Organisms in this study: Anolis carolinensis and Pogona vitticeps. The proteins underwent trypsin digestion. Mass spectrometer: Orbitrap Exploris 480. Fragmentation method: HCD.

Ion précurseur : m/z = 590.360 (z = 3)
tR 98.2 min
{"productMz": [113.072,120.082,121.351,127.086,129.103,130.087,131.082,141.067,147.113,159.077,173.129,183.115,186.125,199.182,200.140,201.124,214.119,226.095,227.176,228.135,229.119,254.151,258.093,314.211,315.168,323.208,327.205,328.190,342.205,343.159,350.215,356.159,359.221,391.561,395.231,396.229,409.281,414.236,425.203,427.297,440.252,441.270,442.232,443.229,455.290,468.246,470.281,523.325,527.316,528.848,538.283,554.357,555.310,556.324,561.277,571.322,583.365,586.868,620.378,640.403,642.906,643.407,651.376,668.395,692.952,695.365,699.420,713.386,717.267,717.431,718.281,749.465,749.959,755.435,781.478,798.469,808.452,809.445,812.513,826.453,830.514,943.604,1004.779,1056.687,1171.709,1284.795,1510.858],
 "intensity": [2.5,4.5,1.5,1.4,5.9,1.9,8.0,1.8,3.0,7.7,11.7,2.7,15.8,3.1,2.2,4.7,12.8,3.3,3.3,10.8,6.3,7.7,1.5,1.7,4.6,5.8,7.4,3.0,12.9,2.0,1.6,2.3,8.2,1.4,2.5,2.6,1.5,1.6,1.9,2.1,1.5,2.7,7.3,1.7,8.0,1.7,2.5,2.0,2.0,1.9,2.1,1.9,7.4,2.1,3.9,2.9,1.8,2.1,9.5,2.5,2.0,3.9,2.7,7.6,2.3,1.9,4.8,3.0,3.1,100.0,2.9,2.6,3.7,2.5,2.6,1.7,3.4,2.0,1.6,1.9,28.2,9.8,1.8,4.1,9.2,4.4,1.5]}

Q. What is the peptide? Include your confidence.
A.
* ASINVLDLIIPPKFTK [0.99]

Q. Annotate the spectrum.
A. 717.43 (y6), 830.51 (y7), 186.13 (int(NV-CO)), 342.21 (int(LDL)), 214.12 (int(NV)), 173.13 (int(SI-CO)), 228.14 (int(IN)), 943.60 (y8), 620.38 (y5), 1171.71 (y10), 359.22 (y6^2+), 455.29 (int(LDLI)), 131.08 (a2), 254.15 (b3-H2O), 159.08 (b2), 327.21 (int(INV)), 442.23 (int(NVLD)), 229.12 (int(LD)), 129.10 (y1-H2O), 323.21 (int(PPK)), 699.42 (y6-H2O), 201.12 (int(SI)), 315.17 (int(SIN)), 120.08 (imm. F), 1284.80 (y11), 1056.69 (y9), 808.45 (b8-H2O), 227.18 (int(LI)), 199.18 (int(LI-CO)), 713.39 (b7), 147.11 (y1), 328.19 (int(VLD)), 183.12 (int(SI-H2O)), 441.27 (int(VLDL)), 749.47 (y13^2+), 395.23 (y3), 470.28 (int(PPKF)), 200.14 (int(IN-CO)), 642.91 (y11^2+), 809.45 (b8-NH3), 523.33 (y4), 528.85 (y9^2+), 130.09 (y1-NH3), 695.37 (b7-H2O), 141.07 (b2-H2O), 468.25 (b5-NH3), 812.51 (y7-H2O), 414.24 (int(SINV)), 350.22 (y6-H2O^2+)